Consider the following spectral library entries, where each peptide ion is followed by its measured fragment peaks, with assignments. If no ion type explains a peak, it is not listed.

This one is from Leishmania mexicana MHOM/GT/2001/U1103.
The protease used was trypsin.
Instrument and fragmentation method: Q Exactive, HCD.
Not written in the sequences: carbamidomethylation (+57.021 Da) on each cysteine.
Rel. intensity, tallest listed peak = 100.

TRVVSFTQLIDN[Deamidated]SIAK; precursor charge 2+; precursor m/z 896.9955
<peaks>
- 187.108:6 [internal-VS]
- 199.181:5 [internal-LI-CO]
- 200.140:20 [y2-H2O]
- 201.123:22 [y2-NH3]
- 218.150:97 [y2]
- 227.176:11 [internal-LI]
- 230.113:5 [internal-TQ]
- 241.130:26 [b2-NH3]
- 258.155:5 [b2]
- 298.140:14 [internal-N[Deamidated]SI-H2O]
- 300.083:11 [internal-DN[Deamidated]S-H2O]
- 316.151:6 [internal-N[Deamidated]SI]
- 318.094:6 [internal-DN[Deamidated]S]
- 331.234:24 [y3]
- 340.198:15 [b3-NH3]
- 418.266:79 [y4]
- 451.248:11 [b8-H2O²⁺]
- 456.294:19 [b4]
- 533.295:49 [y5]
- 543.328:5 [b5]
- 648.322:25 [y6]
- 690.395:22 [b6]
- 761.402:6 [y7]
- 773.430:6 [b7-H2O]
- 791.431:19 [b7]
- 891.503:12 [a8]
- 902.478:4 [b8-NH3]
- 919.497:77 [b8]
- 1004.586:42 [a9]
- 1032.584:67 [b9]
- 1117.674:34 [a10]
- 1145.667:30 [b10]
- 1260.697:90 [b11]
- 1375.723:100 [b12]
- 1444.747:25 [b13-H2O]
- 1462.753:35 [b13]
- 1575.833:5 [b14]
</peaks>
Posterior probability: 99%

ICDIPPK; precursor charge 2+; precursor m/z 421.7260
<peaks>
- 226.155:9 [y2-H2O]
- 244.165:51 [y2]
- 274.123:5 [b2]
- 276.166:6 [y5-H2O²⁺]
- 323.208:6 [y3-H2O]
- 341.218:100 [y3]
- 389.148:19 [b3]
- 454.305:10 [y4]
- 729.359:11 [y6]
</peaks>
Posterior probability: 95%